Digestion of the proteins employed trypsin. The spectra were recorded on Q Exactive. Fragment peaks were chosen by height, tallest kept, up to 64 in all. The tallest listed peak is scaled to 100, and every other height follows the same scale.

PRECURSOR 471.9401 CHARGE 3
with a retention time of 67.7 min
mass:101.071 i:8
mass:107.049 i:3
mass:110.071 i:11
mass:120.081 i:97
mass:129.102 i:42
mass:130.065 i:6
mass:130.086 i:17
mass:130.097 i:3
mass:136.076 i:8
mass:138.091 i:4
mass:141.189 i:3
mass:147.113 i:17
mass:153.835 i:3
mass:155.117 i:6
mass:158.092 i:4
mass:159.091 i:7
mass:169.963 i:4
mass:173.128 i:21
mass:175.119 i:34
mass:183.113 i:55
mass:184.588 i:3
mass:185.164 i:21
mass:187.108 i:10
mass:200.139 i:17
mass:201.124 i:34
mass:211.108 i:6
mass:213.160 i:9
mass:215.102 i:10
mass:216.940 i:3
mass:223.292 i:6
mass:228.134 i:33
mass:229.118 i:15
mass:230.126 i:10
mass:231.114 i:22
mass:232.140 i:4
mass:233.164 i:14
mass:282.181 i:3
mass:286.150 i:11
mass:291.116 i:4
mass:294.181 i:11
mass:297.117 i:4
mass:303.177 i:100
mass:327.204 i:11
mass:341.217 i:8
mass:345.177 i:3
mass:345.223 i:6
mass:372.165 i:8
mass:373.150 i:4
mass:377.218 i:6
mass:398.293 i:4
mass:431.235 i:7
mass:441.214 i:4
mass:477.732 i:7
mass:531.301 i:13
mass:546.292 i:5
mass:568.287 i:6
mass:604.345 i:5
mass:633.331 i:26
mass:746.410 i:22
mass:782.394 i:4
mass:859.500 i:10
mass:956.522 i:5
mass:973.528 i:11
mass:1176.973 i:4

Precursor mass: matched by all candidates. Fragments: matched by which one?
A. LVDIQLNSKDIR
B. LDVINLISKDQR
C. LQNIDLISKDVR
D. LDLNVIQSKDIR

Choose B, LDVINLISKDQR. b and y ions that find a matching peak: 3 for A, 8 for B, 2 for C and 4 for D.

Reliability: 0.99
Fragment annotation: 303.177: y2, 201.124: a2, 175.119: y1, 633.331: y5, 746.410: y6, 229.118: b2, 286.150: y2-17, 327.204: int. VIN, 973.528: y8, 859.500: y7, 341.217: int. INL, 101.071: Imm-Q, 211.108: b2-18, 956.522: y8-17, 546.292: y4, 158.092: y1-17